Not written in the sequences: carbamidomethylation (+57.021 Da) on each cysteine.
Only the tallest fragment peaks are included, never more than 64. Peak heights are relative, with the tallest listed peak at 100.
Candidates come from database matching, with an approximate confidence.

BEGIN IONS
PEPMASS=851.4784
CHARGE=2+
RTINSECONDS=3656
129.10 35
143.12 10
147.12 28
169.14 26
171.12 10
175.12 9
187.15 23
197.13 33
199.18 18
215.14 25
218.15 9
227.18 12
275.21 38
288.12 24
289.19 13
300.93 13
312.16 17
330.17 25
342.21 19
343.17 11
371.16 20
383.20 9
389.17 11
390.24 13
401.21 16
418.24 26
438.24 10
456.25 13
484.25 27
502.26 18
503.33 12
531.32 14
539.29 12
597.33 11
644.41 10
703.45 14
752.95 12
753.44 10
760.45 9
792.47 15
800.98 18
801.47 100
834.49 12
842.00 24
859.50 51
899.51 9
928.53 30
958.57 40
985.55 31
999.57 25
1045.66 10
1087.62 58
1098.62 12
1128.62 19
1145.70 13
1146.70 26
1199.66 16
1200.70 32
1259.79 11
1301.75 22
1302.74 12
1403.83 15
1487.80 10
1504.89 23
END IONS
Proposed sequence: ITDATLEVSQLIEAAK [very high, 99%]
Modified residues: none; Molecular formula: C74H128N18O27; Calculated mass: 1700.9196 Da; Error: +13.3 ppm; Bond coverage: 13 of 15; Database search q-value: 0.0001; Neutral mass: 1700.942 Da; Stretches of unproven order: I1-T2, S9-Q10
Annotation:
m/z 129.10: y1-18
m/z 147.12: y1
m/z 187.15: a2
m/z 197.13: b2-18
m/z 215.14: b2
m/z 218.15: y2
m/z 288.12: TDA internal
m/z 289.19: y3
m/z 312.16: b3-18
m/z 330.17: b3
m/z 383.20: b4-18
m/z 389.17: TDAT internal
m/z 401.21: b4
m/z 418.24: y4
m/z 484.25: b5-18
m/z 502.26: b5
m/z 531.32: y5
m/z 597.33: b6-18
m/z 644.41: y6
m/z 859.50: y8
m/z 958.57: y9
m/z 1087.62: y10
m/z 1200.70: y11
m/z 1301.75: y12
Probable second peptide in the scan: LLDYAEAGDNIGALLR/2 at m/z 852.47, with y1 175.12, b2 227.18, b3 342.21, y9 928.53, y10 999.57, y11 1128.62, y12 1199.66

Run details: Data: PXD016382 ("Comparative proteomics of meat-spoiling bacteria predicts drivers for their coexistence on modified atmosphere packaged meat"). Experimental condition: material: bacterial cells; medium: meat simulation medium; time: exponential growth phase. The protease here was trypsin. Spectra were recorded on Q Exactive HF-X using HCD fragmentation.